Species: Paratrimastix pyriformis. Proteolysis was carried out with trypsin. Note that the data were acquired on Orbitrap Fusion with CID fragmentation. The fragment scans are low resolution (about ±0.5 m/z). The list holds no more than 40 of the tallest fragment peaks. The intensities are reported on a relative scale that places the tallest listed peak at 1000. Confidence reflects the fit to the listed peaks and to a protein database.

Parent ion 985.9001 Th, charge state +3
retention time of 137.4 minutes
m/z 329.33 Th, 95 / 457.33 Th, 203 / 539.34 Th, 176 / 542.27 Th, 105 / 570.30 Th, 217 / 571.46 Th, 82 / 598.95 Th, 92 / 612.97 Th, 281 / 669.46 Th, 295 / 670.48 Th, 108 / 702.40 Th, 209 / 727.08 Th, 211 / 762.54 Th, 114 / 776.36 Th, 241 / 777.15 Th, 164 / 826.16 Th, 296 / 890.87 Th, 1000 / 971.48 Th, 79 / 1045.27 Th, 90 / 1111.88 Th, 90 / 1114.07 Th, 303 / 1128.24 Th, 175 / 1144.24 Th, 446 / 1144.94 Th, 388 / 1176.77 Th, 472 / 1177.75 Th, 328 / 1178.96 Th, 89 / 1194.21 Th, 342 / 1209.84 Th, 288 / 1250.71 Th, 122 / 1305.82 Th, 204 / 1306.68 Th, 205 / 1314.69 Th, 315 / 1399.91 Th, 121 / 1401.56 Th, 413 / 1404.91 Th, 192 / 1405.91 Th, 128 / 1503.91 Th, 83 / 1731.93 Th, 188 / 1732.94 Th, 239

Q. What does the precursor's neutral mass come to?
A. It comes to 2954.678 Da, via (m/z − 1.00728) × 3.

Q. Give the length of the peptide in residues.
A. 22 amino acid residues.

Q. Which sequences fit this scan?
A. [TMT6plex]-VQIVPTK[TMT6plex]PMVVEPFTEYPPLGR
Certainty: secure, 99%
Runners-up: none found

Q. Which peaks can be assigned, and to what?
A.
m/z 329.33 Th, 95 b1+ / 457.33 Th, 203 b2+ / 539.34 Th, 176 y5+ / 542.27 Th, 105 ? / 570.30 Th, 217 b3+ / 571.46 Th, 82 b3+ M+1 / 598.95 Th, 92 ? / 612.97 Th, 281 b7++ / 669.46 Th, 295 b4+ / 670.48 Th, 108 b4+ M+1 / 702.40 Th, 209 y6+ / 727.08 Th, 211 b9++ / 762.54 Th, 114 ? / 776.36 Th, 241 ? / 777.15 Th, 164 ? / 826.16 Th, 296 b11++ / 890.87 Th, 1000 b12++ / 971.48 Th, 79 ? / 1045.27 Th, 90 y16++ / 1111.88 Th, 90 ? / 1114.07 Th, 303 ? / 1128.24 Th, 175 ? / 1144.24 Th, 446 y18++ / 1144.94 Th, 388 ? / 1176.77 Th, 472 y10+ / 1177.75 Th, 328 y10+ M+1 / 1178.96 Th, 89 ? / 1194.21 Th, 342 ? / 1209.84 Th, 288 ? / 1250.71 Th, 122 ? / 1305.82 Th, 204 ? / 1306.68 Th, 205 b19++ / 1314.69 Th, 315 y21++ / 1399.91 Th, 121 ? / 1401.56 Th, 413 ? / 1404.91 Th, 192 ? / 1405.91 Th, 128 ? / 1503.91 Th, 83 y13+ / 1731.93 Th, 188 y15+ / 1732.94 Th, 239 y15+ M+1

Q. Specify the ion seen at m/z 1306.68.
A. The signal at m/z 1306.68 corresponds to b19++, namely the first 19 residues (VQIVPTKPMVVEPFTEYPP), charge 2+.

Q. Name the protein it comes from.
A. Elongation factor 1-alpha (PAPYR_8223, A0ABQ8UB07), residues 398 to 419; number of other genes with the same peptide: 1.

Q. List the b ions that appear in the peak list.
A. b1, b2, b3, b4, b7, b9, b11, b12 and b19.